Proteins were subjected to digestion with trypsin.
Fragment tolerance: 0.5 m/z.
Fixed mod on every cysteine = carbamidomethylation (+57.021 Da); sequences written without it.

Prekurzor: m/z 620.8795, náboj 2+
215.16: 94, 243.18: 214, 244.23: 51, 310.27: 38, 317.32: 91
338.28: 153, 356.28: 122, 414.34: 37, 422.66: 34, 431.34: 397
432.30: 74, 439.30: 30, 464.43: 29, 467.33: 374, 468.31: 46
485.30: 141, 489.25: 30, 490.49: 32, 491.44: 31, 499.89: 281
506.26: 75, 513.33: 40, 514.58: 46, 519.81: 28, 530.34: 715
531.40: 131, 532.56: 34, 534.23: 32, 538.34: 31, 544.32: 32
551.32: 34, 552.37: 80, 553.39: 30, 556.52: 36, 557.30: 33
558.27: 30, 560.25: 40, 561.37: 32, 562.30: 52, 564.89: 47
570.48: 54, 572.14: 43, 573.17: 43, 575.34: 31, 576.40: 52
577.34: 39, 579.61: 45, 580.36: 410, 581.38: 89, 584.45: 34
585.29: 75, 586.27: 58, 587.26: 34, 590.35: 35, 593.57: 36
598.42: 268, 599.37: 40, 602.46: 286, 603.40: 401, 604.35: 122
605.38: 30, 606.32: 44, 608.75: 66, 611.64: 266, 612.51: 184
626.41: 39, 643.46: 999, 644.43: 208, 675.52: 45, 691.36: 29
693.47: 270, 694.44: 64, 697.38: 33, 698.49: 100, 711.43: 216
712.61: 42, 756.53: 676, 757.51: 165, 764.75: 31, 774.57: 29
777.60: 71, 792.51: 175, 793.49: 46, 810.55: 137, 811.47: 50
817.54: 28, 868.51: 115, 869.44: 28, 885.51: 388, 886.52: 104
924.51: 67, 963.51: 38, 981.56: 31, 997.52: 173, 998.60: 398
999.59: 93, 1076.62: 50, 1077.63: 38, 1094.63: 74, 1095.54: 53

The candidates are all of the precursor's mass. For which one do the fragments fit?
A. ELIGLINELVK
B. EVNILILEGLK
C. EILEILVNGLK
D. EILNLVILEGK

C, which is EILEILVNGLK. For the b and y ions, the match counts are 9 for A, 5 for B, 18 for C and 7 for D.

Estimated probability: 99%
What each peak is: 215.16 a2; 243.18 b2; 317.32 y3; 338.28 b3-18; 356.28 b3; 431.34 y4; 432.30 y4 iso1; 467.33 b4-18; 485.30 b4; 499.89 y9^2; 513.33 y5-17; 530.34 y5; 531.40 y5 iso1; 580.36 b5-18; 581.38 b5-18 iso1; 598.42 b5; 599.37 b5 iso1; 626.41 y6-17; 643.46 y6; 644.43 y6 iso1; 693.47 b6-18; 694.44 b6-18 iso1; 711.43 b6; 712.61 b6 iso1; 756.53 y7; 757.51 y7 iso1; 792.51 b7-18; 793.49 b7-18 iso1; 810.55 b7; 811.47 b7 iso1; 868.51 y8-17; 869.44 y8-17 iso1; 885.51 y8; 886.52 y8 iso1; 924.51 b8; 963.51 b9-18; 981.56 b9; 998.60 y9; 999.59 y9 iso1; 1076.62 b10-18